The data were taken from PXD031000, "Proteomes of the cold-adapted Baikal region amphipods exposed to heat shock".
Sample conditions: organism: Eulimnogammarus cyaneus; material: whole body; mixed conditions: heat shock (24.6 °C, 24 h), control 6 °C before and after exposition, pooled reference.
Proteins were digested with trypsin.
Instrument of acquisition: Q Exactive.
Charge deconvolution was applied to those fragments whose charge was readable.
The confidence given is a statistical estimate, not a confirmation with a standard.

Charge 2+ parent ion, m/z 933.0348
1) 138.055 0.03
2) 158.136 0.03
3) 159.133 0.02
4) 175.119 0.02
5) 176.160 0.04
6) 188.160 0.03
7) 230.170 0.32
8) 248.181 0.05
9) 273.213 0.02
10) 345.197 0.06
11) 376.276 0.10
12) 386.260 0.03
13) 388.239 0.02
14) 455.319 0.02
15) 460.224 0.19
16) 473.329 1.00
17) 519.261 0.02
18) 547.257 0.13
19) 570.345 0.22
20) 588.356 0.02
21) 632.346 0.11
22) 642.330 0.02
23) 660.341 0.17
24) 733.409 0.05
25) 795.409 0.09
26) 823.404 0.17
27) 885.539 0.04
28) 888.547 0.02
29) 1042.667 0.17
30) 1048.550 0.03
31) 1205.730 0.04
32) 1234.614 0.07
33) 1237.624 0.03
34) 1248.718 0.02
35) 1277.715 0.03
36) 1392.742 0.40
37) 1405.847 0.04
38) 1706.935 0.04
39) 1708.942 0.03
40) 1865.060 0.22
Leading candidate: [+229.1629]-DDSLYPK[+229.1629]DPK[+229.1629]
Chance of being right: 99%
Modified residues: a TMT 6/10/11-plex tag on the N-terminus, a TMT 6/10/11-plex tag on K7 and a TMT 6/10/11-plex tag on K10 | Molecular formula: C76[13C]12H140N15[15N]3O25 | Calculated monoisotopic mass: 1864.0551 Da | Intensity explained: 87% | Bond coverage: 8 of 9 | Observed mass: 1864.055 Da | Order taken from the database: P6-K7
Annotated peaks: 230.170 whole tag; 345.197 b(1)+; 376.276 y(1)+; 455.319 y(2)-H2O+; 460.224 b(2)+; 473.329 y(2)+; 519.261 a(3)+; 547.257 b(3)+; 570.345 y(3)-H2O+; 588.356 y(3)+; 632.346 a(4)+; 642.330 b(4)-H2O+; 660.341 b(4)+; 733.409 int. YPK[+229.1629]D; 795.409 a(5)+; 823.404 b(5)+; 1042.667 y(5)+; 1205.730 y(6)+; 1277.715 b(7)+; 1392.742 b(8)+; 1405.847 y(8)+; 1865.060 p+